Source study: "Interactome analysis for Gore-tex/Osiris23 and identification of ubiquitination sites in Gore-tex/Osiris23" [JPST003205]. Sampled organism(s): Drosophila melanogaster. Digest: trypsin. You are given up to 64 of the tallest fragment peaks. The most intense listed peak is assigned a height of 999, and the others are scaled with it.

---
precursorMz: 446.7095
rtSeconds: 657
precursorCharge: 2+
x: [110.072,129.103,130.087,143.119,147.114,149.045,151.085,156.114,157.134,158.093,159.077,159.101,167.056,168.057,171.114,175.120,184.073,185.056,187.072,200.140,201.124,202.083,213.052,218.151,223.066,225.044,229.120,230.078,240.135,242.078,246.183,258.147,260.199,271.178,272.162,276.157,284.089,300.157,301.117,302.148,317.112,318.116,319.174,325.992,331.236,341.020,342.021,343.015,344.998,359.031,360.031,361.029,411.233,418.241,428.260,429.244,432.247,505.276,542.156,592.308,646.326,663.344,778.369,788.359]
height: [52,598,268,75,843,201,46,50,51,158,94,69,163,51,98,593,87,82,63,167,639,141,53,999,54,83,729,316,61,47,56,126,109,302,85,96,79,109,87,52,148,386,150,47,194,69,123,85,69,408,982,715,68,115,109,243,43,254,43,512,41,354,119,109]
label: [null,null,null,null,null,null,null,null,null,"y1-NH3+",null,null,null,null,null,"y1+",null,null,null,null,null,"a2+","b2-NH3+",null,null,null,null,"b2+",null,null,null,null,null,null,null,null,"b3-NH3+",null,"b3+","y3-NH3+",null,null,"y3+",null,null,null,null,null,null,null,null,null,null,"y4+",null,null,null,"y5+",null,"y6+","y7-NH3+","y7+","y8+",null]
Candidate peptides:
  NDASSVSGR (0.99)
PTMs: none | Elemental formula: C33H57N13O16 | Precursor mass error: -0.2 ppm | Matched intensity: 23% | Precursor neutral mass: 891.404 Da | Order not shown by the fragments: S7-G8